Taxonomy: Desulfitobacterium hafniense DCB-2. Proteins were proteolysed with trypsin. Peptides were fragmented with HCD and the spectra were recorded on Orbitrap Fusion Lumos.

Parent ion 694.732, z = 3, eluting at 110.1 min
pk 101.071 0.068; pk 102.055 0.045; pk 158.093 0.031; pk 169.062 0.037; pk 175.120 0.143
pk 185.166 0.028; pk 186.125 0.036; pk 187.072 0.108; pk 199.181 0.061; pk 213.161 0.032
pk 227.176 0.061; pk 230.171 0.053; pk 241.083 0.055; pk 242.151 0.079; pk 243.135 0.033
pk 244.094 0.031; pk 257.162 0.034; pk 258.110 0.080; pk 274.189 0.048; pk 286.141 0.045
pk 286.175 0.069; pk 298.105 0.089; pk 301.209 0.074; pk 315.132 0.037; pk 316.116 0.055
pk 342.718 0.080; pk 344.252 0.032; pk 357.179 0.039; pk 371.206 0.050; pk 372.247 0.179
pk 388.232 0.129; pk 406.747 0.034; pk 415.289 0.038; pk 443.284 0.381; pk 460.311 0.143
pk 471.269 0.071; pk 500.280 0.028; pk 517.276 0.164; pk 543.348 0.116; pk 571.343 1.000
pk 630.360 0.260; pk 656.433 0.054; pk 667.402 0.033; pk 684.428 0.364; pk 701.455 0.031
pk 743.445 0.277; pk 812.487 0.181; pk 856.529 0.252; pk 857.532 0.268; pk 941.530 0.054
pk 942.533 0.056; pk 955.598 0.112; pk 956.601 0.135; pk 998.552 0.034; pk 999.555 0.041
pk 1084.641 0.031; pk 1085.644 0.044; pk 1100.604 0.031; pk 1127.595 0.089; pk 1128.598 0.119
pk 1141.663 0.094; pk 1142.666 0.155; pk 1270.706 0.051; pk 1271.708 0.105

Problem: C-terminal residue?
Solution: That is arginine (R).

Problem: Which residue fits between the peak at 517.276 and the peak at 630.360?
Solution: Here the gap is 113.084, a match for leucine or isoleucine (L/I) with its residue mass of 113.084.

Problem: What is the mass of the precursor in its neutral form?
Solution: The neutral mass is 2081.174 Da, from (m/z − 1.00728) × 3.

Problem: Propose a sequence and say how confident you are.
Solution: {"[+229.1629]-AAAQLQEGEVLLLENVR": "99%"}

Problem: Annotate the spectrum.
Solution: b(4) = 571.343, b(3) = 443.284, b(5) = 684.428, y(6) = 743.445, y(7) iso1 = 857.532, y(5) = 630.360, y(7) = 856.529, b(6) = 812.487, b(2) = 372.247, y(4) = 517.276, y(1) = 175.120, y(8) iso1 = 956.601, y(3) = 388.232, b(9) iso1 = 1128.598, a(4) = 543.348, y(8) = 955.598, EG internal = 187.072, y(10) = 1141.663, b(9) = 1127.595, EGE-H2O internal = 298.105, QE internal = 258.110, QL internal = 242.151, b(1) = 301.209, immonium Q = 101.071, LL-CO internal = 199.181, LL internal = 227.176, b(7) iso1 = 942.533, EGE internal = 316.116, b(7) = 941.530, a(5) = 656.433, tag ion = 230.171, y(11) = 1270.706, y(3)-NH3 = 371.206, y(2) = 274.189, GEV internal = 286.141, immonium E = 102.055, b(8) iso1 = 999.555, LEN internal = 357.179, a(3) = 415.289, QEG internal = 315.132, EG-H2O internal = 169.062, b(8) = 998.552, y(2)-NH3 = 257.162, LE internal = 243.135, b(5)-NH3 = 667.402, VL internal = 213.161, a(2) = 344.252, y(9) = 1084.641, EN internal = 244.094, y(1)-NH3 = 158.093, VL-CO internal = 185.166

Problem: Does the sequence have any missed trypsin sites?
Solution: No missed sites.

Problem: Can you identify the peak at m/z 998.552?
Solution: m/z 998.552: b(8), the first 8 residues (AAAQLQEG), charge 1+.

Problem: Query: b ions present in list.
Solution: b1, b2, b3, b4, b5, b6, b7, b8 and b9.

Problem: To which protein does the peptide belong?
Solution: Phosphoglycerate kinase (pgk, B8FXW2), residues 104 to 120.